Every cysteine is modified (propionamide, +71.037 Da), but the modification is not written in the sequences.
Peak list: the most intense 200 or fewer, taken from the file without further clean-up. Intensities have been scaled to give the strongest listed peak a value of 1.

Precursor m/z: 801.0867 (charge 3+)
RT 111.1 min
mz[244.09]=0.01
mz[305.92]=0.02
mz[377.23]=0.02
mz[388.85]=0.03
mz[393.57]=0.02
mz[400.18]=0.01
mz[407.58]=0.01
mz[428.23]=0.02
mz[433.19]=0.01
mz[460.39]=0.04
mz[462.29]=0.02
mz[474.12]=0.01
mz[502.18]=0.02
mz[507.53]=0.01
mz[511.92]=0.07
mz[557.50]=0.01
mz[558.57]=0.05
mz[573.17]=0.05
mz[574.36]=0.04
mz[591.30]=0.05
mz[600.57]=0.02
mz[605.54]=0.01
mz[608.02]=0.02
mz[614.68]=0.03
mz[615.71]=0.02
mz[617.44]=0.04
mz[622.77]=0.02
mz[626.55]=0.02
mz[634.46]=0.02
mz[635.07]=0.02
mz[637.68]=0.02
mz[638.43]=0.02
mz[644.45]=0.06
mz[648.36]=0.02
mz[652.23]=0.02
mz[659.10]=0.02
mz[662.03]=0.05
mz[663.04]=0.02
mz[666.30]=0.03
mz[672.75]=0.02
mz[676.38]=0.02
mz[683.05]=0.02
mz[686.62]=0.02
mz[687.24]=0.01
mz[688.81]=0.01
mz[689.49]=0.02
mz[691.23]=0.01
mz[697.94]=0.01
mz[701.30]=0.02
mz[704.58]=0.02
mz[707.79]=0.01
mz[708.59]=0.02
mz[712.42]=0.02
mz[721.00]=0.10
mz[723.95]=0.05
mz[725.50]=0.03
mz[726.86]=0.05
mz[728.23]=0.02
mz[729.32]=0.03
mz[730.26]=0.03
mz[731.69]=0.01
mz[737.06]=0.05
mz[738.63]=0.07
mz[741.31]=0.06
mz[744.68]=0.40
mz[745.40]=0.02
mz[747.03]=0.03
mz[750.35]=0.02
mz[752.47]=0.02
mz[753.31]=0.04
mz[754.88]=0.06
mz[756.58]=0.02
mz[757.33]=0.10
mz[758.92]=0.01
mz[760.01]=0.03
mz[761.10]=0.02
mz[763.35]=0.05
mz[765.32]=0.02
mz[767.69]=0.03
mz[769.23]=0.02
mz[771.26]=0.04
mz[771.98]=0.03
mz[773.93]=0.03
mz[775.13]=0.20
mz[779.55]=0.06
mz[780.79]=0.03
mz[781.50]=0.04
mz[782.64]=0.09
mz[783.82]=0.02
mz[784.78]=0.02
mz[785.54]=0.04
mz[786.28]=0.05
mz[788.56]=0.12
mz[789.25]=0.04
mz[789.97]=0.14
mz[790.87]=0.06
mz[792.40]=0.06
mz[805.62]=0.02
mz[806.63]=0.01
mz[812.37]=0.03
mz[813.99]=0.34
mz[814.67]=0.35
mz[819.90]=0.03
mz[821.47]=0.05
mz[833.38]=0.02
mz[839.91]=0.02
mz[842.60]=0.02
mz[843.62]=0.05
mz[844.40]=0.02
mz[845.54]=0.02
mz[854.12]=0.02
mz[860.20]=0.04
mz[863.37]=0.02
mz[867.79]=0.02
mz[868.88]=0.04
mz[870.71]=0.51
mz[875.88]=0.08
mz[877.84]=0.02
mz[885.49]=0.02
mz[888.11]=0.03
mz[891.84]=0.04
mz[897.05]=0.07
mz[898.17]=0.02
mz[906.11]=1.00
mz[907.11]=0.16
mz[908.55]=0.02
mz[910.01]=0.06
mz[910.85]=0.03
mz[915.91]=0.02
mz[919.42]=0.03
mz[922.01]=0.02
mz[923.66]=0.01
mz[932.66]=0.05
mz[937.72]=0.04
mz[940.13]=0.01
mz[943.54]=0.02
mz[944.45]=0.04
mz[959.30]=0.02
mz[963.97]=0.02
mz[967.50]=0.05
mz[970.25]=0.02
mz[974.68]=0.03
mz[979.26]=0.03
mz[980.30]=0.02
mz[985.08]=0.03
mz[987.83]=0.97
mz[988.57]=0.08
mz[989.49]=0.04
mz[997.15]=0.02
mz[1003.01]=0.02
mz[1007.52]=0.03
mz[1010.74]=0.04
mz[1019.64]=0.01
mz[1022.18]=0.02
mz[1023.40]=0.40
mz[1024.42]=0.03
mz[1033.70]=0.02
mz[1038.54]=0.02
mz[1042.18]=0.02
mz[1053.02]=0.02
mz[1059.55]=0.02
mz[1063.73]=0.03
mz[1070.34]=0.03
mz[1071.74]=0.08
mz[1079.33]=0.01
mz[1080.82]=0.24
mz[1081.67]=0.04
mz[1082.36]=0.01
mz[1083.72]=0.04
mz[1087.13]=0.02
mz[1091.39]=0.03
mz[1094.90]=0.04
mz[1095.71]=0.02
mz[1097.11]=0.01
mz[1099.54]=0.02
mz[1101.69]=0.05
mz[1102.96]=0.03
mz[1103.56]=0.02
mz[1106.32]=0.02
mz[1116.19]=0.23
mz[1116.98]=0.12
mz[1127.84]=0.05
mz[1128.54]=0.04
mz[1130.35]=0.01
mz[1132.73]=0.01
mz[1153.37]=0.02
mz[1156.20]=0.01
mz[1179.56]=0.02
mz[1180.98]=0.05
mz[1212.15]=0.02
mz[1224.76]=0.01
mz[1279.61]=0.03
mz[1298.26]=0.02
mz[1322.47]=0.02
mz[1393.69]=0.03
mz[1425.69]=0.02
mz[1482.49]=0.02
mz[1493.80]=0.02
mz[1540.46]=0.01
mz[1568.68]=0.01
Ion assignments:
ion	m/z
b6	591.30
y19³⁺	721.00
y20³⁺	744.68
b8-H2O	757.33
b8	775.13
y6-H2O	788.56
y14²⁺	813.99
y15²⁺	870.71
y16²⁺	906.11
y17²⁺	987.83
y18²⁺	1023.40
b20²⁺ or y19-H2O²⁺	1071.74
y19²⁺	1080.82
y20²⁺	1116.19
y11	1279.61
ID: GIADAYAIPHISTGDLFRENLK (near certain)
PTMs: none; Elemental formula: C108H169N29O33; Calculated mass: 2400.2438 Da; Explained intensity: 45%; Bonds covered: 8 of 21; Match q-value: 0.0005; Species: Eubacterium maltosivorans; Neutral mass: 2400.238 Da; Residues the ladder does not order: G1-I2, P9-I11, S12-K22

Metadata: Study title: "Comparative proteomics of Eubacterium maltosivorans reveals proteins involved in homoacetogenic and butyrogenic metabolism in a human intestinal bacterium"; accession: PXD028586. This one is from Eubacterium maltosivorans. Enzyme used for proteolysis: trypsin. Mass spectrometer: LTQ Orbitrap. Fragmentation method: CID. Expect fragment mass errors of up to 0.5 m/z.